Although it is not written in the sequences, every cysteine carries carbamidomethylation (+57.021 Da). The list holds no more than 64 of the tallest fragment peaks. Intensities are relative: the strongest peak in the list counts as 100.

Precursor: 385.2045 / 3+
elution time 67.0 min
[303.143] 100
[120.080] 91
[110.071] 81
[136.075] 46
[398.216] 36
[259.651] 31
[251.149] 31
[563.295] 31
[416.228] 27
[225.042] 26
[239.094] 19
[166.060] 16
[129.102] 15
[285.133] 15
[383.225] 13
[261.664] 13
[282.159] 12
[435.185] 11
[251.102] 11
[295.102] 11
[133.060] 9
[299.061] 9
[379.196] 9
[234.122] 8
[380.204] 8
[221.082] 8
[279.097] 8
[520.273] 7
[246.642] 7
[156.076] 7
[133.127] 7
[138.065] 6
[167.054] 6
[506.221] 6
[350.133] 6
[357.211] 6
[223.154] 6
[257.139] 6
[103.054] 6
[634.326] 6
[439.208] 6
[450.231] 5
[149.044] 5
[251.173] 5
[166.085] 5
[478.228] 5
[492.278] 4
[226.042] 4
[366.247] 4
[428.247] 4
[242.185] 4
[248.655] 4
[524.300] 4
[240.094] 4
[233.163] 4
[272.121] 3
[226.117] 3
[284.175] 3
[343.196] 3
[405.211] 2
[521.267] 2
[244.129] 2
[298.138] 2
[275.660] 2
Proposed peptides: {"LKDYAFIHF": "99%"}
Elemental formula: C58H80N12O13
Intensity explained: 62%
Bonds covered: 7 of 8
Order not shown by the fragments: L1-K2
Fragment matches: 110.071 (immonium H), 120.080 (immonium F), 136.075 (immonium Y), 166.085 (y1), 223.154 (internal IH-CO), 242.185 (b2), 244.129 (internal KD), 251.102 (internal DY-CO), 251.149 (internal IH), 279.097 (internal DY), 285.133 (y2-H2O), 303.143 (y2), 350.133 (internal DYA), 357.211 (b3), 379.196 (parent-H2O^3), 398.216 (y3-H2O), 416.228 (y3), 478.228 (internal KDYA), 492.278 (a4), 520.273 (b4), 563.295 (y4), 634.326 (y5)

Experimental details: This sample is of Homo sapiens origin. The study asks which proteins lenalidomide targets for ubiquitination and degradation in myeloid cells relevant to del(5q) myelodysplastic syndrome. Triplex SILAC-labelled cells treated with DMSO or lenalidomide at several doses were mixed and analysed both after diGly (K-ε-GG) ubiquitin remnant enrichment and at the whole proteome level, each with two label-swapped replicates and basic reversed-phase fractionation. Recorded for this sample: extract: whole proteome; method: triplex SILAC (light/medium/heavy), basic reversed-phase fractionation, Q Exactive; silac mix: light lenalidomide 1 uM, medium lenalidomide 10 uM, heavy DMSO; fraction: 18. Peptide fragmentation: HCD.